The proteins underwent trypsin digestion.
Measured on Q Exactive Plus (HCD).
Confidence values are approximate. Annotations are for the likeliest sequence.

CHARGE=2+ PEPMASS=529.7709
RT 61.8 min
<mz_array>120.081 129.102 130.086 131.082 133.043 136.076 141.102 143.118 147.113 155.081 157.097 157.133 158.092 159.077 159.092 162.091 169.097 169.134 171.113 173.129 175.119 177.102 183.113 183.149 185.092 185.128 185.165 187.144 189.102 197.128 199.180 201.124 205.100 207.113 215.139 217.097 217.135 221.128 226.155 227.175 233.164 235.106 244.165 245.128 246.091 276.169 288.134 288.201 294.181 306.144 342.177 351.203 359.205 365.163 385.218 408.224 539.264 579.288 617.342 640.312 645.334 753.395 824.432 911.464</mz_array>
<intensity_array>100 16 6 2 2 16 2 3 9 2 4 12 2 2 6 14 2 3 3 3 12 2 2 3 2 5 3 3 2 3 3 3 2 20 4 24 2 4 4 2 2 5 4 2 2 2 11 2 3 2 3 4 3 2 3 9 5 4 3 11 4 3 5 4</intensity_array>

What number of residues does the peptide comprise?
Peptide length = 10 residues.

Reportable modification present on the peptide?
Modifications to report: none.

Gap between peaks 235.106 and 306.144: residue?
Gap: 71.038 | Match: alanine (A) | Residue mass: 71.037

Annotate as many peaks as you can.
147.11 [y1], 294.18 [y2], 351.20 [y3], 408.22 [y4], 539.26 [y5], 640.31 [y6], 753.40 [y7], 824.43 [y8], 911.46 [y9], 235.11 [b2], 306.14 [b3], 129.10 [y1-H2O], 130.09 [y1-NH3], 276.17 [y2-H2O], 217.10 [b2-H2O], 288.13 [b3-H2O], 207.11 [a2], 131.08 [int. SA-CO], 157.13 [int. AI-CO], 159.08 [int. SA], 185.13 [int. AI], 187.14 [int. IT-CO], 197.13 [int. IT-H2O], 215.14 [int. IT], 246.09 [int. MGG], 120.08 [Imm-F]

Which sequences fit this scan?
  FSAITMGGFK: confident

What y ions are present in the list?
y1, y2, y3, y4, y5, y6, y7, y8 and y9.

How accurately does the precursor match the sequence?
The error is +0.6 ppm relative to the theoretical m/z of 529.7706.